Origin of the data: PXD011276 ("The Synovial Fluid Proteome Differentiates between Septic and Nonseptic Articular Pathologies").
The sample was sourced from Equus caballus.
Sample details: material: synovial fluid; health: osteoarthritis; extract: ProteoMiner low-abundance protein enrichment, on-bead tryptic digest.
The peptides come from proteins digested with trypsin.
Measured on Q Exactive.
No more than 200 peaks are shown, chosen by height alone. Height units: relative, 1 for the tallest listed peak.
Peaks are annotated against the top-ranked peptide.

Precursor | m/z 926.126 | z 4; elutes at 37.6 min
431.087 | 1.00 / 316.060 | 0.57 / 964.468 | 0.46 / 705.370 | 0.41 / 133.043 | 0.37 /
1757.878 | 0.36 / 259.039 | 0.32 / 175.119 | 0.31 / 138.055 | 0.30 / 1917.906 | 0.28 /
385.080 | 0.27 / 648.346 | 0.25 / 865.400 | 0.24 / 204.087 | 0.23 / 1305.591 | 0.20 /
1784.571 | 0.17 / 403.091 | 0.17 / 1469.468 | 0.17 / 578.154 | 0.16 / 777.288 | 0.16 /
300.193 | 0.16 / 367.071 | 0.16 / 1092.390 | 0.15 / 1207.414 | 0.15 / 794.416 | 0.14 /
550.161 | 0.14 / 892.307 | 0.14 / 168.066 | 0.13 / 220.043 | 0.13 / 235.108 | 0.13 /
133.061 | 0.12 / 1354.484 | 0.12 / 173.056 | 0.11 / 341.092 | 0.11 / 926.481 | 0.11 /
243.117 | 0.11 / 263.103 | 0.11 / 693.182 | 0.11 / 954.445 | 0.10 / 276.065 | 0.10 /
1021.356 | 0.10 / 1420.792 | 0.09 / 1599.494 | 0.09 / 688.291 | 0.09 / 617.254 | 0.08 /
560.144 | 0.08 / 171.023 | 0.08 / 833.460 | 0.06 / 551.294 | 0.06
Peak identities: 133.043 imm C(cam), 173.056 int. DG, 175.119 y1, 235.108 int. DF-CO, 259.039 b2, 263.103 int. DF, 276.065 int. DC(+57.02), 316.060 b3, 403.091 a4, 431.087 b4, 550.161 a5, 551.294 y4, 560.144 b5-H2O, 578.154 b5, 648.346 y5, 693.182 b6, 705.370 y6, 865.400 y7, 964.468 y8, 1305.591 y11, 1469.468 b12, 1757.878 y15, 1784.571 b15, 1917.906 y16
Call: C(+39.99)DGDFDC(+57.02)EDRTDEADC(+57.02)PAKRPEDVC(+57.02)GPTQFR
Conf.: 70%
Not ruled out: none